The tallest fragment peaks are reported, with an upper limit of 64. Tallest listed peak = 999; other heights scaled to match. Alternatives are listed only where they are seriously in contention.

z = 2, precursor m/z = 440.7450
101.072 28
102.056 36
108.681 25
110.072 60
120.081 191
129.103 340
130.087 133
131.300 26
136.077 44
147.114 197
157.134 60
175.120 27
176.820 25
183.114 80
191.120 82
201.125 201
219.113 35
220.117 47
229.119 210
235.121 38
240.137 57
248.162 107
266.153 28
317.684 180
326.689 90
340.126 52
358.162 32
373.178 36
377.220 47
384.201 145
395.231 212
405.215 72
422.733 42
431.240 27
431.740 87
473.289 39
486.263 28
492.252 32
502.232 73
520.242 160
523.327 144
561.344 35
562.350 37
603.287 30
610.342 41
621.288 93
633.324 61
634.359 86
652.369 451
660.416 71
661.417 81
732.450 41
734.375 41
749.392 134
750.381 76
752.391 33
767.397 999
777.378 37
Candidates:
  LDEKFTK [very strong]
Modified residues: none; Formula: C40H65N9O13; Error: +6.0 ppm; Share of listed intensity explained: 75%; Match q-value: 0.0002; Protein match: Radical SAM protein (C3Y92_20420, A0A4P6I683); Position in protein: 259-265; Measured neutral mass: 879.475 Da; Stretches of unproven order: none
Labelled peaks:
* 102.056 = immonium E
* 120.081 = immonium F
* 129.103 = y1-18
* 130.087 = y1-17
* 147.114 = y1
* 201.125 = a2
* 229.119 = b2
* 235.121 = b4-17^2
* 248.162 = y2
* 317.684 = y5-18^2
* 326.689 = y5^2
* 358.162 = b3
* 377.220 = y3-18
* 384.201 = y6^2
* 395.231 = y3
* 405.215 = internal-EKF
* 431.740 = precursor-18^2
* 486.263 = b4
* 520.242 = internal-DEKF
* 523.327 = y4
* 633.324 = b5
* 634.359 = y5-18
* 652.369 = y5
* 734.375 = b6
* 749.392 = y6-18
* 767.397 = y6

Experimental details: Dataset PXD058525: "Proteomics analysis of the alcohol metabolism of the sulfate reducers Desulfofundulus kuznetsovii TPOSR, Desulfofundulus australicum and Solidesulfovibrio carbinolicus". The sample: material: cells; genotype: wild type; treatment: electron donor: methanol; dose: 20 mM; medium: sulfate basal medium with cobalt and vitamin B12; time: mid-exponential phase. Digest: trypsin. Fragmentation by HCD; spectra measured on Orbitrap Exploris 480.